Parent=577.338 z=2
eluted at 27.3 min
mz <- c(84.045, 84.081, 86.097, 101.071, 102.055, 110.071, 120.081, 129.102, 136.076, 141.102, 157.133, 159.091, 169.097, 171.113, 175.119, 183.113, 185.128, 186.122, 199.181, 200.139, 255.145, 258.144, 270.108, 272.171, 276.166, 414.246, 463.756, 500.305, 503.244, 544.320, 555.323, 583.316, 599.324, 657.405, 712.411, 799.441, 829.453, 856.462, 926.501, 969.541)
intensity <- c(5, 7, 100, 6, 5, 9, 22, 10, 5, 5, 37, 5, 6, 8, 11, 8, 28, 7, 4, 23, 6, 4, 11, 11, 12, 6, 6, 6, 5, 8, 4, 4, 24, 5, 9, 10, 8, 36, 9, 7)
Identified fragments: [(175.119, "y1"), (272.171, "y2"), (414.246, "y4"), (599.324, "y6"), (712.411, "y7"), (799.441, "y8"), (856.462, "y9"), (969.541, "y10"), (185.128, "b2"), (255.145, "y2-NH3"), (157.133, "a2"), (141.102, "internal AP-CO"), (169.097, "internal AP"), (171.113, "internal IG"), (258.144, "internal IGS"), (84.045, "immonium Q-NH3"), (86.097, "immonium L/I"), (101.071, "immonium Q")]
Candidates, best first:
* ALIGSLGQAAPR - 0.99
PTMs: none
Chemical formula: C50H88N16O15
Theoretical neutral mass: 1152.6615 Da
Precursor neutral mass: 1152.661 Da

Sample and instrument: The sample was digested using trypsin. Tandem mass spectra were obtained on Q Exactive.